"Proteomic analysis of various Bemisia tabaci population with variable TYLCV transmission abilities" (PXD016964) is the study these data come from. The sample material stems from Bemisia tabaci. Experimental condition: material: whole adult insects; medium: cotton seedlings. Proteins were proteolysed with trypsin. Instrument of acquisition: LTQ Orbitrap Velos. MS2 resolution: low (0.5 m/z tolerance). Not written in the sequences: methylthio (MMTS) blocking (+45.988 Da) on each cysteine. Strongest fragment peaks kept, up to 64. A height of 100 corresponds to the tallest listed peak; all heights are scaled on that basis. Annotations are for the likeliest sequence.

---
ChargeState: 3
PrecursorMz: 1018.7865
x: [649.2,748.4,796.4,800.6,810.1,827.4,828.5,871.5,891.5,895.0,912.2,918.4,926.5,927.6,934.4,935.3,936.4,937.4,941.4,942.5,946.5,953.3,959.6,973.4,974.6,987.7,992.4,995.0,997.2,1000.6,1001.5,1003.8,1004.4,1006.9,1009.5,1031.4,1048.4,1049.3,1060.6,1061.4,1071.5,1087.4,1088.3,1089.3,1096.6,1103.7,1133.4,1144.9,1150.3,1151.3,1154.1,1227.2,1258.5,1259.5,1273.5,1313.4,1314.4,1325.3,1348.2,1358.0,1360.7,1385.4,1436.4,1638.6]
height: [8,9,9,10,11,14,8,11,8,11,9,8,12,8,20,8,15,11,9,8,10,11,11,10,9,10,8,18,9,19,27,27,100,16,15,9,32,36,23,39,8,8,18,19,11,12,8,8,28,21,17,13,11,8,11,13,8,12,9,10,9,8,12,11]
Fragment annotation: [(748.4, "b(7)"), (810.1, "y(15) 2+"), (871.5, "b(16) 2+"), (891.5, "y(16) 2+"), (918.4, "y(9)-H2O"), (934.4, "b(9)"), (935.3, "b(9) iso1"), (936.4, "y(9)"), (937.4, "y(9) iso1"), (953.3, "b(17) 2+"), (1001.5, "b(18)-H2O 2+"), (1004.4, "y(18) 2+"), (1031.4, "b(10)-NH3"), (1048.4, "b(10)"), (1061.4, "y(19) 2+"), (1087.4, "y(20)-H2O 2+"), (1096.6, "y(20) 2+"), (1133.4, "y(11)-NH3"), (1150.3, "y(11)"), (1151.3, "y(11) iso1"), (1154.1, "y(21) 2+"), (1273.5, "b(12)"), (1313.4, "y(12)"), (1314.4, "y(12) iso1"), (1325.3, "b(24) 2+"), (1358.0, "y(24) 2+"), (1436.4, "b(13)")]
Peptide: AAVVDEYDANPQYSFAYDVNDSLTGDSK, probability 90%
Modifications: none
Chemical formula: C133H192N32O51
Calculated mass: 3053.3414 Da
Precursor mass error: -1.2 ppm
Matched intensity: 51%
Backbone bonds with an ion: 11 of 27
Protein: Cuticle protein (BEMITA_LOCUS4195, A0A9P0A2F5)
Organism: Bemisia tabaci
Precursor neutral mass: 3053.338 Da